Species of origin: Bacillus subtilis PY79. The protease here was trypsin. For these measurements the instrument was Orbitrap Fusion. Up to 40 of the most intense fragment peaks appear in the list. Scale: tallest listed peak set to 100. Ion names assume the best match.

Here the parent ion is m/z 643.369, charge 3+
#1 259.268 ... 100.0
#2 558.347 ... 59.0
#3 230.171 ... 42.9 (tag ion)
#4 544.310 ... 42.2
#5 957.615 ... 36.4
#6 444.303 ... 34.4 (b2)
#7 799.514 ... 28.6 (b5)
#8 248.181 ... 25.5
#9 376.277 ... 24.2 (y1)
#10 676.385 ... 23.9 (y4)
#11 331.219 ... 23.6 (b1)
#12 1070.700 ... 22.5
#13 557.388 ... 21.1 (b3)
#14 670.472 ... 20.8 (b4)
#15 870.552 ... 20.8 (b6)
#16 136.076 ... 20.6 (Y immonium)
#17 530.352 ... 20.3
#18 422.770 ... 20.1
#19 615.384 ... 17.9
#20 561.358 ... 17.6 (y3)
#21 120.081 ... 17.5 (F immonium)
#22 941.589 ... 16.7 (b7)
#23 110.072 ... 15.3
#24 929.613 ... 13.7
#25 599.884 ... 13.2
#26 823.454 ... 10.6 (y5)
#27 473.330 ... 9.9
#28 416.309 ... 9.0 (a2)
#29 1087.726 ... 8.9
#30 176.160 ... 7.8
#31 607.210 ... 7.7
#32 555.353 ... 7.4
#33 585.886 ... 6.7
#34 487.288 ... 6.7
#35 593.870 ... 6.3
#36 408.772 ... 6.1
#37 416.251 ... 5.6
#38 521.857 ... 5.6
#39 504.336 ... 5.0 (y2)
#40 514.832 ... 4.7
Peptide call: (tmt)-TILLEAAYFN(deam)GQK(tmt) as its M+1 isotope
Posterior probability: 0.90
Modifications: a TMT 6/10/11-plex tag on the N-terminus, deamidation on N10 and a TMT 6/10/11-plex tag on K13; Explained intensity: 42%; Protein match: Phenylalanine--tRNA ligase beta subunit (pheT, P17922); Precursor neutral mass: 1927.085 Da (M+1 peak)